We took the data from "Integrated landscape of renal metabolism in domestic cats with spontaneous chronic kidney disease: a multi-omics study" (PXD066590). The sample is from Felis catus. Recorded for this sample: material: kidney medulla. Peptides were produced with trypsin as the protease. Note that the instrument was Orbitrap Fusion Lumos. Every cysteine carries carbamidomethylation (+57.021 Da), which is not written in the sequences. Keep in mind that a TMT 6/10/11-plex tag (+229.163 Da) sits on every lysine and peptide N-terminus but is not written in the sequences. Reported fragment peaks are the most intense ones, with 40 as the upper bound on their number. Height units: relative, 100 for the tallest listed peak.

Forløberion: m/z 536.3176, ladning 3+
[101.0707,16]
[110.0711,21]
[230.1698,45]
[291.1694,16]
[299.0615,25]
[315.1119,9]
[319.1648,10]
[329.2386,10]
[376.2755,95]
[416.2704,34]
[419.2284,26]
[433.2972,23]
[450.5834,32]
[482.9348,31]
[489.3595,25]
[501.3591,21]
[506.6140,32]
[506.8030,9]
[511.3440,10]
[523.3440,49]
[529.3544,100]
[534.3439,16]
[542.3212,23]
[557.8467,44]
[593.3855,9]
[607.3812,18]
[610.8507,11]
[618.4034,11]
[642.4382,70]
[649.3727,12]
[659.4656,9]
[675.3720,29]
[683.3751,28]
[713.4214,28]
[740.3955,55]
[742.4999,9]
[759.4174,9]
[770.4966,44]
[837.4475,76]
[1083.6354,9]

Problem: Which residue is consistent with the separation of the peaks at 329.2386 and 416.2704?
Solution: A difference of 87.0318 is observed; it matches serine (S), residue mass 87.0320.

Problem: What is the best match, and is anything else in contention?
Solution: VSIIQPGCFK
Confidence: secure

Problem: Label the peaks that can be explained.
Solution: 529.3544: b3, 376.2755: y1, 837.4475: y5, 642.4382: b4, 740.3955: y4, 523.3440: y2, 230.1698: cleaved tag, 770.4966: b5, 416.2704: b2, 683.3751: y3, 419.2284: y5^2, 501.3591: a3, 101.0707: immonium Q, 511.3440: b3-H2O, 329.2386: b1, 742.4999: a5, 315.1119: int. PGC